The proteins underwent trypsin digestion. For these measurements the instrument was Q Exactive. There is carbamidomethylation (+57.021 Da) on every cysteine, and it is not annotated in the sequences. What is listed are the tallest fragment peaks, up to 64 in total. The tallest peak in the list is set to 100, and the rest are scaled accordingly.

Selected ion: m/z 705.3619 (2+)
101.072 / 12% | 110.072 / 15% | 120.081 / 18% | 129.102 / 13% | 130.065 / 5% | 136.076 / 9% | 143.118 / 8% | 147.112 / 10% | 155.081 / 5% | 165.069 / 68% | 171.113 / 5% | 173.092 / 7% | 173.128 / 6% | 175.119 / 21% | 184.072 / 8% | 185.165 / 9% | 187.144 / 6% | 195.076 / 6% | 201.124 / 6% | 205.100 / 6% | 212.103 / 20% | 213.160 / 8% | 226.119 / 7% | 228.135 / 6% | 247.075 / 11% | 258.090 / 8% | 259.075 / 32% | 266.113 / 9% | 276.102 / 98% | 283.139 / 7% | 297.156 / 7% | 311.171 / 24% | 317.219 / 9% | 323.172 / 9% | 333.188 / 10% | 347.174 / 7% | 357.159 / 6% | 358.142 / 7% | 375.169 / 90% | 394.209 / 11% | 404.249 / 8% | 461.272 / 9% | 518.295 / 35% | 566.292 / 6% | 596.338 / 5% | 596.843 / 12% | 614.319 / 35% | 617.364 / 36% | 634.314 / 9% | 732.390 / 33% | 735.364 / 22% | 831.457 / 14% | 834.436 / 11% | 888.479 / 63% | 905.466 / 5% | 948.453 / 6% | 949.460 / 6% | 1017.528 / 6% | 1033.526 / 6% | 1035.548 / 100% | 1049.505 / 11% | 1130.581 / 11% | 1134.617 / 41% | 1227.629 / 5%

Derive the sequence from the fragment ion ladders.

The uncharged mass of the precursor at m/z 705.3619 (2+) is 1408.709 Da.

Stepping through the y ions from the C-terminus, beginning from water plus a proton (19.018):
y1 147.112: +128.094 = K
y3 317.219: +170.107 = a gap that could be A + V, or G + L/I
y4 404.249: +87.030 = S
y5 461.272: +57.023 = G
y6 518.295: +57.023 = G
y7 617.364: +99.069 = V
y8 732.390: +115.026 = D
y9 831.457: +99.067 = V
y10 888.479: +57.022 = G
y11 1035.548: +147.069 = F
y12 1134.617: +99.069 = V
Whole peptide (MH+) minus the last y ion: 275.10 = a gap that could be M(+15.99) + Q

Starting from a proton (1.007), the b series reads from the N-terminus:
b2 276.102: +275.095 = a gap that could be M(+15.99) + Q
b3 375.169: +99.067 = V

What the steps support is <275.095>VFGVDVGGS<170.107>K; they leave the rest open.

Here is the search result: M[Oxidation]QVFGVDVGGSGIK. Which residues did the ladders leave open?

- M[Oxidation]Q: calculated 275.094, observed 275.095
- GI: calculated 170.106, observed 170.107
Total: 1408.702 Da calculated, 1408.709 Da from the precursor.

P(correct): 0.99
Peak annotations:
y11+	1035.548
b2+	276.102
b3+	375.169
y10+	888.479
y12+	1134.617
y7+	617.364
y6+	518.295
y8+	732.390
b2-NH3+	259.075
b3-CH4SO+	311.171
b2-CH4SO+	212.103
F immonium	120.081
y9+	831.457
y1-H2O+	129.102
Q immonium	101.072
y1+	147.112
y3+	317.219
y5+	461.272
int(GI-CO)	143.118
b2-H2O+	258.090
y4+	404.249
a3+	347.174
b3-NH3+	358.142
b3-H2O+	357.159
y11-H2O+	1017.528
int(FG)	205.100
int(QV)	228.135
int(GI)	171.113
Probable second peptide in the scan: ATLDEATAIPPGAAVTSVDASR [z=3] - b2+ 173.092, y1+ 175.119, y3+ 333.188, y6+ 634.314, y7+ 735.364, y8+ 834.436, y9+ 905.466, y11+ 1033.526, y12+ 1130.581, y13+ 1227.629